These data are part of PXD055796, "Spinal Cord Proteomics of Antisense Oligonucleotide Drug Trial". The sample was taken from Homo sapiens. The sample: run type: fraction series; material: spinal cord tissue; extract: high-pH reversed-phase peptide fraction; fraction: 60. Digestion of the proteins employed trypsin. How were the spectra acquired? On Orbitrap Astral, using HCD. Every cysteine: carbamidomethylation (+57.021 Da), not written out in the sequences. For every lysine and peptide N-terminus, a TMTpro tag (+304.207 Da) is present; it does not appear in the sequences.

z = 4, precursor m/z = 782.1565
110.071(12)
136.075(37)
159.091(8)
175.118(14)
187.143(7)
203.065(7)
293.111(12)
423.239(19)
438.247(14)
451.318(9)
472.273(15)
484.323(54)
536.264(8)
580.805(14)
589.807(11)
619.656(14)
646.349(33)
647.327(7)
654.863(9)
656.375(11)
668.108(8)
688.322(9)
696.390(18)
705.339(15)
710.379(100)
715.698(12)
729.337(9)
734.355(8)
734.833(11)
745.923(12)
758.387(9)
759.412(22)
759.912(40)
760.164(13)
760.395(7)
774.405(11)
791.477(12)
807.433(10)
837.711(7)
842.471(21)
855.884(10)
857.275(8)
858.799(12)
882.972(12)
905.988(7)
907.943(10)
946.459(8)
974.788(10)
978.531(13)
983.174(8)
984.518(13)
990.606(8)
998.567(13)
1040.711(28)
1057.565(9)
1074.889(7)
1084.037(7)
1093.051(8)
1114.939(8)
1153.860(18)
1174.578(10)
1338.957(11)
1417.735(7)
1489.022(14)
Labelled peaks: {"y1 +R": 175.118, "y4 +PVL": 484.323, "y6 +GD": 656.375, "y8 +SV": 842.471, "y10 +GV": 998.567, "b5(2+)": 438.247, "b8(2+) +MAT": 589.807, "b9(2+) +I": 646.349, "b10(2+) +Q": 710.379, "b11(2+) +V": 759.912, "b17(2+)": 1093.051, "y22-18(2+)": 1174.578, "b8-18(2+)": 580.805, "b17-18(2+)": 1084.037, "internal YE": 293.111, "imm. Y": 136.075}
First choice: RLEGDMATIQVYEETSGVSVGDPVLR
Conf.: highly likely, 90%
Elemental formula: C128[13C]7H222N34[15N]2O46S | Error: -2.1 ppm | Cleavages seen: 11 of 25 | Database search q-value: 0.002 | From protein: V-type proton ATPase catalytic subunit A (ATP6V1A, P38606) | Location: 56-81 | Peptide ends: one end was not made by the enzyme